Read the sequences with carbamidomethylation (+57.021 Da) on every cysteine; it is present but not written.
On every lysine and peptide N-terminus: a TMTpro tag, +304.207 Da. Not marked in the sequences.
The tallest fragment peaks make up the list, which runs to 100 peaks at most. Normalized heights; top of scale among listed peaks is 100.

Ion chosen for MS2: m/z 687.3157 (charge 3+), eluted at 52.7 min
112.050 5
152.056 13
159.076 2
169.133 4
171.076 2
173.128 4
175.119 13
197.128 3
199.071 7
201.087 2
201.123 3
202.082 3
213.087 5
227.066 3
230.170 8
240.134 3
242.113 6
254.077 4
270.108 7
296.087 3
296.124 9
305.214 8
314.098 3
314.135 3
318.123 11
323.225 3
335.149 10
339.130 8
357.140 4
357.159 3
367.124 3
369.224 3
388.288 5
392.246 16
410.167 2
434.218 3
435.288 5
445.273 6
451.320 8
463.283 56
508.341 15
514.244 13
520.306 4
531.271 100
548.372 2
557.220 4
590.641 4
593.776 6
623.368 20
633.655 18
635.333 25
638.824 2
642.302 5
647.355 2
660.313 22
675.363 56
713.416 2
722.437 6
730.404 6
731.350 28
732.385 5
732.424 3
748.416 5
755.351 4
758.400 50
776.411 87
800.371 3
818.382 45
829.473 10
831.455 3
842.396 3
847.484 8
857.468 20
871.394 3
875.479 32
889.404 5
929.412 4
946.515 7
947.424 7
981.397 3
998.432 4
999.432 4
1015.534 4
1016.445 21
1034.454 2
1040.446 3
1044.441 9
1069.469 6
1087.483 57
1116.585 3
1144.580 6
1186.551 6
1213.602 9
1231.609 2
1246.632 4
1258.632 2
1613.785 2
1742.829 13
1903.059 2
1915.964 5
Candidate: SAPDTVAS(ph)ESAEPVCR (near certain)
Mods: phosphorylation on S8; Formula: C75[13C]7H136N21[15N]2O34PS; Matched intensity: 71%; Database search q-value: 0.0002; Organism: Mus musculus; Residues the ladder does not order: P3-D4
Assignments: int SA (159.076) | int PV-CO (169.133) | int TV-CO (173.128) | y1 (175.119) | int PV (197.128) | int AE (201.087) | int TV (201.123) | int PD (213.087) | int PDT-H2O (296.124) | whole tag (305.214) | int PDT (314.135) | y2-NH3 (318.123) | y2 (335.149) | int PVC (357.159) | b1 (392.246) | y3 (434.218) | a2 (435.288) | b2-H2O (445.273) | b2 (463.283) | y4-NH3 (514.244) | y4 (531.271) | y11-H3PO4++ (593.776) | y5-H2O (642.302) | y5 (660.313) | b4 (675.363) | y6 (731.350) | a5 (748.416) | b5-H2O (758.400) | b5 (776.411) | y7-H2O (800.371) | y7 (818.382) | a6 (847.484) | b6-H2O (857.468) | b6 (875.479) | y8-H2O (929.412) | b7 (946.515) | y8 (947.424) | b8-H3PO4 (1015.534) | y9-H3PO4 (1016.445) | y10-H3PO4 (1087.483) | b9-H3PO4 (1144.580) | y11-H3PO4 (1186.551) | b10-H3PO4 (1231.609)

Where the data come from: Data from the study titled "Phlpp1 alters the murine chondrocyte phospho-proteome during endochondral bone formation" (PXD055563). The sample was obtained from Mus musculus. Recorded for this sample: material: chondrocytes; extract: phosphopeptide enriched (Fe-NTA); fraction: 03. The protein sample was treated with trypsin for digestion. Acquired on Orbitrap Fusion Lumos.